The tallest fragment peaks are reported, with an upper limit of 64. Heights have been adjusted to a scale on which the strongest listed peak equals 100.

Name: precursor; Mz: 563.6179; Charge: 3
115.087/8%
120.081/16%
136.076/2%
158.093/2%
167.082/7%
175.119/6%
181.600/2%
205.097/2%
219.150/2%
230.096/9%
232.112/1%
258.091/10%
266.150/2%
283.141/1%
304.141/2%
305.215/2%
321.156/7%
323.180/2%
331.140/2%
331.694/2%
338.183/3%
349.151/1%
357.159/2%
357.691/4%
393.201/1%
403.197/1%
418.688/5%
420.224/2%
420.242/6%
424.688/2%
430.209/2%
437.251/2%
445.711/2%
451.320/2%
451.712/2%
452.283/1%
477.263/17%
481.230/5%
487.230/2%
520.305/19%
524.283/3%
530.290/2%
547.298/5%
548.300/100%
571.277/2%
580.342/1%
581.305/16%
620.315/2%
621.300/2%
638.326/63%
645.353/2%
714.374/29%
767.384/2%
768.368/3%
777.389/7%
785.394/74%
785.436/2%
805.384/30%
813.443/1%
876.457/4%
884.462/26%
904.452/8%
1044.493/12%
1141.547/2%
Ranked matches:
1. [TMTpro]-DGAPC[Carbamidomethyl]VFGGSVYR	99%
Mods: a TMTpro tag on the N-terminus and carbamidomethylation on C5; Elemental formula: C68[13C]7H114N18[15N]2O22S; Monoisotopic mass: 1687.8313 Da; Error: +0.3 ppm; Explained intensity: 83%; Bond coverage: 12 of 12; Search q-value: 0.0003; Source protein: CCN family member 2 (Ccn2, P29268); Position in protein: 98-110
Ion assignments: 175.119 y1 +R, 338.183 y2 +Y, 437.251 y3 +V, 524.283 y4 +S, 581.305 y5 +G, 638.326 y6 +G, 785.394 y7 +F, 393.201 y7++, 884.462 y8 +V, 1044.493 y9 +C[Carbamidomethyl], 1141.547 y10 +P, 571.277 y10++, 420.242 b1 +[TMTpro]-D, 477.263 b2 +G, 548.300 b3 +A, 645.353 b4 +P, 805.384 b5 +C[Carbamidomethyl], 904.452 b6 +V, 158.093 y1-NH3, 321.156 y2-NH3, 420.224 y3-NH3, 620.315 y6-H2O, 621.300 y6-NH3, 767.384 y7-H2O, 768.368 y7-NH3, 530.290 b3-H2O, 520.305 a3, 777.389 a5, 876.457 a6, 205.097 internal FG, 230.096 internal PC[Carbamidomethyl]-CO, 258.091 internal PC[Carbamidomethyl], 349.151 internal FGGS, 357.159 internal PC[Carbamidomethyl]V, 120.081 imm. F, 136.076 imm. Y, 305.215 intact tag

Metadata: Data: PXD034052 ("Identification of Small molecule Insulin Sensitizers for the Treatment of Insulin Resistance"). The specimen is from Mus musculus. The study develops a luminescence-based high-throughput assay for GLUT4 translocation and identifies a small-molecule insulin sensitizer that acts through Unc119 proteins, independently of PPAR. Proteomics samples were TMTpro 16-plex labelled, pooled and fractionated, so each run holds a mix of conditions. Recorded for this sample: multiplex: pooled TMTpro-16plex channels of mixed experimental conditions. The digestion used trypsin. For these measurements the instrument was Orbitrap Eclipse and fragmentation was done by HCD.